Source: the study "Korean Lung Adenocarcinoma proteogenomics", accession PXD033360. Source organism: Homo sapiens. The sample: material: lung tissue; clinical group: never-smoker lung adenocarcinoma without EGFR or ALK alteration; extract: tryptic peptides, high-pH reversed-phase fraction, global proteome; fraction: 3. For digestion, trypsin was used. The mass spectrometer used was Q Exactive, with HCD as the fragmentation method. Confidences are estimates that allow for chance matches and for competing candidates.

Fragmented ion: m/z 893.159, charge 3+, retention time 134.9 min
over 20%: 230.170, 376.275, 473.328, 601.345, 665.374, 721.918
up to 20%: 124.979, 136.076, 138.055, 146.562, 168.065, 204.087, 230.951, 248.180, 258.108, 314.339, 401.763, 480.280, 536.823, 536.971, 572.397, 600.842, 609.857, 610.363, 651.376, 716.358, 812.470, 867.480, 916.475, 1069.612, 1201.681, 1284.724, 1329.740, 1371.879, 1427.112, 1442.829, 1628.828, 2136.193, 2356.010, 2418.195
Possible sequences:
#1 (tmt)-K(tmt)NEELEQLYQDQEVPK(tmt)	almost certain
Modifications: a TMT 6/10/11-plex tag on the N-terminus, a TMT 6/10/11-plex tag on K1 and a TMT 6/10/11-plex tag on K16 | Chemical formula: C110[13C]12H196N25[15N]3O38 | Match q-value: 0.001 | Species: Homo sapiens | Measured neutral mass: 2676.455 Da | Order taken from the database: K1-E4, Y9-Q10, D11-E13
Interpreted peaks:
136.076	immonium Y
230.170	whole tag
258.108	int EQ
376.275	y1
473.328	y2
480.280	b4 2+
536.823	b5 2+
572.397	y3
601.345	b6 2+
665.374	b7 2+
721.918	b8 2+
812.470	y5-NH3
867.480	b10 2+
916.475	b11-NH3 2+
1201.681	b6
1329.740	b7
1442.829	b8